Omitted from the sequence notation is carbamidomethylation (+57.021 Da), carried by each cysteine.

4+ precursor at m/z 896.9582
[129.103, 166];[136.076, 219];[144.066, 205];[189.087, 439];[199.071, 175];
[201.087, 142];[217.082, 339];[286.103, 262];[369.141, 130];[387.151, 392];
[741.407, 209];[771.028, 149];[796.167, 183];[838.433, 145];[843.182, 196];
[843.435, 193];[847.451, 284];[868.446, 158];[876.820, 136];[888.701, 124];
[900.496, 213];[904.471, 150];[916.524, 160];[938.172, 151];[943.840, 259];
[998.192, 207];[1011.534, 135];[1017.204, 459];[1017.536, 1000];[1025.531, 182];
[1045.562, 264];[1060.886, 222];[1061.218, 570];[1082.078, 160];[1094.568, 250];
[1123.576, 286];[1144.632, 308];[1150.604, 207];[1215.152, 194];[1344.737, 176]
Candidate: DTSTMGYMAAKKHLEINPDHSIVETLRQKAEA
Reliability: 90%
Modified residues: none
Formula: C153H250N44O51S2
Calculated mass: 3583.7763 Da
Precursor error: +7.6 ppm
Share of listed intensity explained: 76%
Cleavages seen: 16 of 31
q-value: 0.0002
Organism: Trichoplusia ni
Order not fixed by the main ion series: D1-T2, M8-K12, E15-I16, P18-D19, S21-I22, T25-A32
Assignments:
| m/z | ion |
|---|---|
| 136.08 | Y immonium |
| 189.09 | a2 |
| 199.07 | b2-H2O |
| 201.09 | y2-H2O |
| 217.08 | b2 |
| 286.10 | b3-H2O |
| 387.15 | b4-H2O |
| 741.41 | y13^2 |
| 838.43 | y15-H2O^2 |
| 847.45 | y15^2 |
| 904.47 | y16^2 |
| 916.52 | y8 |
| 943.84 | y25^3 |
| 998.19 | y26^3 |
| 1017.20 | y27^3 |
| 1017.54 | y27^3+i |
| 1025.53 | y18^2 |
| 1045.56 | y9 |
| 1060.89 | y28^3 |
| 1061.22 | y28^3+i |
| 1082.08 | y19^2 |
| 1094.57 | y29^3 |
| 1123.58 | y30^3 |
| 1144.63 | y10 |
| 1150.60 | y20^2 |
| 1344.74 | y12 |

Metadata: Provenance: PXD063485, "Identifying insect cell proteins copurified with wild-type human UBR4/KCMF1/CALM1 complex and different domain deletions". Sample species: Trichoplusia ni. Enzyme used for proteolysis: Asp-N. Measured on Orbitrap Exploris 480 (HCD).